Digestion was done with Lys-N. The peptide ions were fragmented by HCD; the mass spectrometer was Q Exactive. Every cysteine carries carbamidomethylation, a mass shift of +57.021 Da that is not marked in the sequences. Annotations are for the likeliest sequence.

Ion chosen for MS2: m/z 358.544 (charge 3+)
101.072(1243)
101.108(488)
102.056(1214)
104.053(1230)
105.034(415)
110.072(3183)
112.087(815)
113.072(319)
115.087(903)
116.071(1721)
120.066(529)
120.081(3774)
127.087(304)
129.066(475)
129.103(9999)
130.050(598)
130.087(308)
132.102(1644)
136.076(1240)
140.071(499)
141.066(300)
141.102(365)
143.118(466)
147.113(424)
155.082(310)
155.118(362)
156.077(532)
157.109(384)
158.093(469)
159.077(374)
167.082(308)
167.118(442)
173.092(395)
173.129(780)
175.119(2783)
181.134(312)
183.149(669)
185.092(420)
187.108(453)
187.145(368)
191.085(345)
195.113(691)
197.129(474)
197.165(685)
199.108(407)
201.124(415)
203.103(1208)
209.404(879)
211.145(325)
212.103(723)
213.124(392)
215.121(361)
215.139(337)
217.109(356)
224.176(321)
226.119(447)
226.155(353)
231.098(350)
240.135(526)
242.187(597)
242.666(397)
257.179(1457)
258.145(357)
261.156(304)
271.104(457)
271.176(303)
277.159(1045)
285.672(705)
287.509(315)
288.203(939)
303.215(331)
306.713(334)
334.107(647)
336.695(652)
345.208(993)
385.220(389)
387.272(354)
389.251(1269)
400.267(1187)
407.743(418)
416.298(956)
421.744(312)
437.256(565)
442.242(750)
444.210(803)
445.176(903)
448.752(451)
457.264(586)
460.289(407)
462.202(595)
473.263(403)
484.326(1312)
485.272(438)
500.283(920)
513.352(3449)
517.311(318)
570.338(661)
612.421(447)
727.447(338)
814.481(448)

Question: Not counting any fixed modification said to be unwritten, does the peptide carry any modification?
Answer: No, nothing to report.

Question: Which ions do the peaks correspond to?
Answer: 513.352 [y4]; 132.102 [y1]; 257.179 [y4++]; 104.053 [immonium M]; 416.298 [y3]; 288.203 [y2]; 445.176 [b4-NH3]; 112.087 [immonium R-NH3]; 462.202 [b4]; 101.108 [a1]; 814.481 [y7]; 612.421 [y5]; 407.743 [y7++]; 473.263 [y8++]; 727.447 [y6]; 306.713 [y5++]; 271.176 [y2-NH3]

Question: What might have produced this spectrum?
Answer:
#1 KMSDVPKRI | 99%

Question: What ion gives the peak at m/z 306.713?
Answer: m/z 306.713 is identified as y5++, representing the last 5 residues (VPKRI), charge 2+.

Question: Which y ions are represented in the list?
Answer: y1, y2, y3, y4, y5, y6, y7 and y8.

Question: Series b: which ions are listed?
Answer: b4.